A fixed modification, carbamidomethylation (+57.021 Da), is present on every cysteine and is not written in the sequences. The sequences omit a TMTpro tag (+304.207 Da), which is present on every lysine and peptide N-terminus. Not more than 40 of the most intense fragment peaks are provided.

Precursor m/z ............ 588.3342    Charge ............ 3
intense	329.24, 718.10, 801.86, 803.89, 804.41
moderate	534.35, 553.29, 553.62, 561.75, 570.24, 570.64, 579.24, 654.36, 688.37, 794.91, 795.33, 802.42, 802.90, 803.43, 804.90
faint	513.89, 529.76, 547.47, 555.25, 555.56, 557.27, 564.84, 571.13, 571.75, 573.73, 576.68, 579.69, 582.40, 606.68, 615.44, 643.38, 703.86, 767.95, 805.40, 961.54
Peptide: TGAPGPPARPVEPGR
P(correct): 90%
Mods: only the fixed ones; Theoretical neutral mass: 1761.9811 Da; Error: -0.2 ppm; Bonds covered: 6 of 14; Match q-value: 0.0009; Residues whose order the peaks leave open: T1-A3, P4-G5, P6-R9, V11-E12, P13-G14
Peak annotations: 329.24 = y3; 534.35 = b3; 555.56 = b9 2+; 557.27 = y5; 615.44 = y12 2+; 654.36 = y6; 688.37 = b5; 718.10 = b12 2+; 794.91 = b14 2+

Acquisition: The origin of the sample is Streptomyces formicae. Sample conditions: material: whole-cell biomass; medium: SFM agar; time: 5 days growth. Proteolysis: trypsin. Acquired on Orbitrap Eclipse with CID. Fragments were measured at unit resolution, so match them within 0.5 m/z.